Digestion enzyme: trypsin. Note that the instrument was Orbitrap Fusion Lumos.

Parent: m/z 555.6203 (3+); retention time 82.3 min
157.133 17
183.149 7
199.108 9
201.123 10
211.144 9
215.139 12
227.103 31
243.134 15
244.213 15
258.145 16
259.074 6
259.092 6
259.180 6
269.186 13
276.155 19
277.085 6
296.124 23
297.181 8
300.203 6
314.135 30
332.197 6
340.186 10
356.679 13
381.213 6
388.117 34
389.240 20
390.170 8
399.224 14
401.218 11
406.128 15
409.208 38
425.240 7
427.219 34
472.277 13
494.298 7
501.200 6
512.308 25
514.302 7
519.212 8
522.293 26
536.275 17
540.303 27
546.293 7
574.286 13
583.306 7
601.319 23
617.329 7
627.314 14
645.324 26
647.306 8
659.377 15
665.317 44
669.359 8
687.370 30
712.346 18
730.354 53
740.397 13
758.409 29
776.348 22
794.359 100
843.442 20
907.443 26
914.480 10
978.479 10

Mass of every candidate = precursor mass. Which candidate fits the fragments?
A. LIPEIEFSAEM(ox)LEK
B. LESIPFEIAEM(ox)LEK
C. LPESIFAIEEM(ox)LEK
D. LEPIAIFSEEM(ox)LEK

LPESIFAIEEM(ox)LEK, option C. How many b and y ions match? 4 for A, 8 for B, 13 for C and 7 for D.

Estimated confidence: confident
What each peak is: 794.359 [y6] | 665.317 [y5] | 409.208 [b4-H2O] | 388.117 [internal EEM(ox)-H2O] | 427.219 [b4] | 227.103 [internal PE] | 314.135 [internal PES] | 687.370 [b6] | 758.409 [b7] | 540.303 [b5] | 907.443 [y7] | 522.293 [b5-H2O] | 645.324 [internal PESIFA] | 512.308 [a5] | 296.124 [internal PES-H2O] | 601.319 [y5-CH4SO] | 776.348 [y6-H2O] | 389.240 [y3] | 843.442 [y7-CH4SO] | 276.155 [y2] | 536.275 [y4] | 258.145 [y2-H2O] | 243.134 [internal IE] | 406.128 [internal EEM(ox)] | 659.377 [a6] | 399.224 [a4] | 574.286 [internal PESIF] | 740.397 [b7-H2O] | 472.277 [y4-CH4SO] | 215.139 [internal IE-CO] | 978.479 [y8] | 201.123 [internal SI] | 914.480 [y8-CH4SO] | 340.186 [b3] | 199.108 [internal PE-CO] | 211.144 [b2] | 390.170 [internal EM(ox)L] | 669.359 [b6-H2O] | 519.212 [internal IEEM(ox)] | 647.306 [y5-H2O] | 183.149 [a2] | 277.085 [internal EM(ox)] | 332.197 [internal IFA] | 259.092 [internal EE] | 259.074 [internal EM(ox)-H2O]